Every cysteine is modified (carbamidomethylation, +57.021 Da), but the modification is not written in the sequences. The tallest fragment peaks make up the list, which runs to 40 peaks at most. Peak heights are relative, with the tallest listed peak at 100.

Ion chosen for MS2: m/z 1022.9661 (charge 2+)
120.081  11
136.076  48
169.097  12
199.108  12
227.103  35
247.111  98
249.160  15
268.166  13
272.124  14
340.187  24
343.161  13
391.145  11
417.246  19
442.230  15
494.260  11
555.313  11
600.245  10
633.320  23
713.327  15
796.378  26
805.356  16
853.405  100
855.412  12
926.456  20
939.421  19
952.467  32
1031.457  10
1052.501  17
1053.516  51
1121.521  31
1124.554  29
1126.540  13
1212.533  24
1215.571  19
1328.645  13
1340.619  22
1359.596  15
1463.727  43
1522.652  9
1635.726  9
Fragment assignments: y2 = 247.111, Y immonium = 136.076, internal PEL = 340.187, b10 = 1215.571, b15-H2O²⁺ = 939.421, b9 = 1052.501, internal PHSDYI = 713.327, a2 = 249.160, b11 = 1328.645, F immonium = 120.081, b13 = 1635.726
Likeliest peptide: LYPELPHSDYICFYPM
Chance of being right: 0.75
Alternative assignments: other (0.25)
Observed mass: 2043.918 Da

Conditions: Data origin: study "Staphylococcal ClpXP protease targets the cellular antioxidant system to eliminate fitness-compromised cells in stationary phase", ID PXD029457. Sample origin: Staphylococcus aureus. The study asks how Staphylococcus aureus maintains population fitness in stationary phase after growth with excess glucose, proposing that acetate-induced protein damage triggers ClpXP-dependent cell death by degrading antioxidant capacity. Proteomes of a clpP mutant and wild type were compared in stationary phase, with three biological replicates per group. Digestion enzyme: trypsin. Instrument used: Orbitrap Fusion Lumos.